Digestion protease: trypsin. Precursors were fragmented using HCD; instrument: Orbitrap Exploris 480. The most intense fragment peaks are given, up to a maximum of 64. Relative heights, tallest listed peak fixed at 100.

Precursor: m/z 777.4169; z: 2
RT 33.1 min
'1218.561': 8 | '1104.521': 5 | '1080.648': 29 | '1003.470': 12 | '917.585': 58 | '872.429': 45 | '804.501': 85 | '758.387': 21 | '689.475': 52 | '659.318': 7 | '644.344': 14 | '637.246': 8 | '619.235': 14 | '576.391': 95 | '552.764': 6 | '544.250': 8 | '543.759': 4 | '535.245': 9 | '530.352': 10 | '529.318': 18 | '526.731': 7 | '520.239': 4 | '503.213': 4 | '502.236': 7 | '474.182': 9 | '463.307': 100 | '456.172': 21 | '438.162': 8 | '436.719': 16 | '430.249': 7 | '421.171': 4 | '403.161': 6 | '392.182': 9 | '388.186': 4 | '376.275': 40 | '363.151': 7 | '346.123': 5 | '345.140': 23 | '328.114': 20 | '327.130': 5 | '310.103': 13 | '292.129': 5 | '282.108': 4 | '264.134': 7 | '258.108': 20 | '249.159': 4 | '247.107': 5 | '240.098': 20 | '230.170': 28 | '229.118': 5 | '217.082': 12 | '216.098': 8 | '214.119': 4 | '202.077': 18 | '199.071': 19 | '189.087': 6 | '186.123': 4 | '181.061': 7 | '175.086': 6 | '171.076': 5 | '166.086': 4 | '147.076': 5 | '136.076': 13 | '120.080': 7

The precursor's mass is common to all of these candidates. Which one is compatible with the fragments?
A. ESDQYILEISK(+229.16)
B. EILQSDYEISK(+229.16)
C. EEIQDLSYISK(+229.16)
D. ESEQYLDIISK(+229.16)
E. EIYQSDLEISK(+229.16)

D
Matched b and y ions by option: 4 for A, 3 for B, 3 for C, 11 for D and 3 for E.

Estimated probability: 99%
Ions assigned: y2 463.31, y3 576.39, y5 804.50, y6 917.59, y4 689.48, y1 376.28, y7 1080.65, intact tag 230.17, int SEQ 345.14, b4-H2O 456.17, b3-H2O 328.11, int EQ-H2O 240.10, int EQ 258.11, b2-H2O 199.07, b5-H2O 619.24, imm Y 136.08, b2 217.08, b4 474.18, int YLD 392.18, b5 637.25, int QY-CO 264.13, int EQY-H2O 403.16, a2 189.09, b3 346.12, int QY 292.13, int SEQ-H2O 327.13, int LD 229.12, int QYLD 520.24, int EQY 421.17